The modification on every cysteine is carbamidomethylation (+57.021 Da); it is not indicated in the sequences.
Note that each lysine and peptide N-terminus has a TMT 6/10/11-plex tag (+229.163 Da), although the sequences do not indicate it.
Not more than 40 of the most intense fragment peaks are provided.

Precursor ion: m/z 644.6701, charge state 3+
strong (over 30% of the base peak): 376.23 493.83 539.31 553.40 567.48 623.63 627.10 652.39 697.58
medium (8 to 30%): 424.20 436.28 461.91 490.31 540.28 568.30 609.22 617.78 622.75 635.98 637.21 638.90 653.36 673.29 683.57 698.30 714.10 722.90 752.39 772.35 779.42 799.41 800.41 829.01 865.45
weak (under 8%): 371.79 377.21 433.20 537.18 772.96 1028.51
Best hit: M(+15.99)EVHEDFFLYK, 99%
Mods: oxidation on M1
Calculated mass: 1930.9905 Da
Precursor mass error: -1.0 ppm
Explained intensity: 51%
Bonds covered: 8 of 10
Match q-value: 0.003
Protein match: Tubulointerstitial nephritis antigen-like (TINAGL1, Q9GZM7)
Species: Homo sapiens
Neutral mass: 1930.988 Da
Cleavage: one end was not made by the enzyme
Order not fixed by the main ion series: M1-E2, V3-H4
Assignments:
- b7^2+, 567.48
- b9^2+, 697.58
- y2, 539.31
- y1, 376.23
- b6^2+, 493.83
- y3, 652.39
- y2 M+1, 540.28
- y4, 799.41
- y3 M+1, 653.36
- y4 M+1, 800.41
- y9^2+, 714.10
- b5^2+, 436.28
- prec-H2O^3+, 638.90
- b4^2+, 371.79

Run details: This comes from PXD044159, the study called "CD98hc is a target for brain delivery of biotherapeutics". Material from Homo sapiens was analysed. The proteins had been digested by trypsin. Instrument: Orbitrap Fusion, CID. MS2 resolution: low (0.5 m/z tolerance).